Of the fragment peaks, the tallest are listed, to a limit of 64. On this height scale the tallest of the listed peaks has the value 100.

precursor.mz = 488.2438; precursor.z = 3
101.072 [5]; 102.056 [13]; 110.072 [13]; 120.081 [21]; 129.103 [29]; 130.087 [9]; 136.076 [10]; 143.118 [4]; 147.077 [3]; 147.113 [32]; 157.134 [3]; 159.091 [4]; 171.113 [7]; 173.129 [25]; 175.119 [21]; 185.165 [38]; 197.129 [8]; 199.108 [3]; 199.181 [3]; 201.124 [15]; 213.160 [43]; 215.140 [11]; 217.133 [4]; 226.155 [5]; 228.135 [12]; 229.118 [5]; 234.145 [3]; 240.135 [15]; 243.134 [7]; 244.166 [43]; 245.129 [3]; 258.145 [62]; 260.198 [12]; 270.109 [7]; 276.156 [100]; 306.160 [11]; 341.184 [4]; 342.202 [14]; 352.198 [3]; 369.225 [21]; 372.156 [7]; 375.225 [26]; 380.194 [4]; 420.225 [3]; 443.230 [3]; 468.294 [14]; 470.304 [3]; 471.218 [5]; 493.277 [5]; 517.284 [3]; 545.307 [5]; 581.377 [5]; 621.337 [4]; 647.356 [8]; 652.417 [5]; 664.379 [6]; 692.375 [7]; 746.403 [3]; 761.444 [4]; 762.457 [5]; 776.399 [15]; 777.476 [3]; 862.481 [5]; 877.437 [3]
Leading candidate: SSSADSFEAIVPPR
Assignment confidence: highly likely
Modifications: none; Elemental formula: C63H99N17O23; Calculated monoisotopic mass: 1461.7100 Da; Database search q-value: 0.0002; From protein: Large ribosomal subunit assembly factor BipA (typA, A0ABY3Z130); Residues: 576-589; Taxon: Streptomyces rimosus; Observed mass: 1461.710 Da
Peak assignments:
- E immonium, 102.056
- F immonium, 120.081
- a(2), 147.077
- y(1), 175.119
- y(3)-NH3, 352.198
- y(3), 369.225
- y(4), 468.294
- y(5), 581.377
- y(6), 652.417

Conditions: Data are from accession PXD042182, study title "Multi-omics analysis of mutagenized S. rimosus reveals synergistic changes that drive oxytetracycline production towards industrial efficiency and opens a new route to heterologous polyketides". The sample derives from Streptomyces rimosus subsp. rimosus. Experimental condition: material: cells. Protease used: trypsin. The instrument used was Q Exactive HF. Fragment m/z values are singly charged equivalents where a charge could be assigned, and as recorded otherwise.